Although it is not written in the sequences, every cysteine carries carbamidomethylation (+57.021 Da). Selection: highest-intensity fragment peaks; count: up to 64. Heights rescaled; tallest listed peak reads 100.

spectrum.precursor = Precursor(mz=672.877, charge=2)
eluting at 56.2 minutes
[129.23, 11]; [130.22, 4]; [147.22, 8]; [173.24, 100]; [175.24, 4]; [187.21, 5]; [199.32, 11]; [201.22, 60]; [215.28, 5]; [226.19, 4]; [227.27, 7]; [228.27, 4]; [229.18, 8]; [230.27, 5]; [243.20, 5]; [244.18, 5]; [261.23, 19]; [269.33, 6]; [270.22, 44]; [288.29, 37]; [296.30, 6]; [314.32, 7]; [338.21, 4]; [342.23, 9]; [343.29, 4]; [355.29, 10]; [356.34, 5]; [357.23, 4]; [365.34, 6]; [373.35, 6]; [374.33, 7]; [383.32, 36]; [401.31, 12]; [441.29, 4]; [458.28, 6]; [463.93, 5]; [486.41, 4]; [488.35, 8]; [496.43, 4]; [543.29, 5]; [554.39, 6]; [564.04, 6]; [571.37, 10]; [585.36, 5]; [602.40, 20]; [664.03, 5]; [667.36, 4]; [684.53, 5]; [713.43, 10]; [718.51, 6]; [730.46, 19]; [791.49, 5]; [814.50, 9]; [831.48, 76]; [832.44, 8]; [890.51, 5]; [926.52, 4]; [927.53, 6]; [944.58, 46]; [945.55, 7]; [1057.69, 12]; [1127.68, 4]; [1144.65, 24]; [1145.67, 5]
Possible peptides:
1) SLSLLTQNNLNK: almost certain, 99%
Molecular formula: C57H101N17O20 | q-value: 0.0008 | Neutral mass: 1343.739 Da | Order not fixed by the main ion series: S1-L2
Peaks accounted for: {"y1-H2O": 129.23, "y1": 147.22, "a2": 173.24, "b2": 201.22, "y2-H2O": 243.20, "y2-NH3": 244.18, "y2": 261.23, "b3-H2O": 270.22, "b3": 288.29, "a4": 373.35, "y3": 374.33, "b4-H2O": 383.32, "b4": 401.31, "a5": 486.41, "y4": 488.35, "b5-H2O": 496.43, "y5-NH3": 585.36, "y5": 602.40, "prec-H2O++": 664.03, "y6-NH3": 713.43, "y6": 730.46, "y7-NH3": 814.50, "y7": 831.48, "y7 isotope": 832.44, "y8-H2O": 926.52, "y8-NH3": 927.53, "y8": 944.58, "y8 isotope": 945.55, "y9": 1057.69, "y10-NH3": 1127.68, "y10": 1144.65, "y10 isotope": 1145.67}

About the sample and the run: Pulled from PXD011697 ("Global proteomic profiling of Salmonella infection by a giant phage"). Source organism: Salmonella phage SPN3US. Sample details: material: cells; medium: M9CA medium with glucose. Enzyme: trypsin. The experiment used Orbitrap Fusion Lumos as its mass spectrometer. Expect fragment mass errors of up to 0.5 m/z.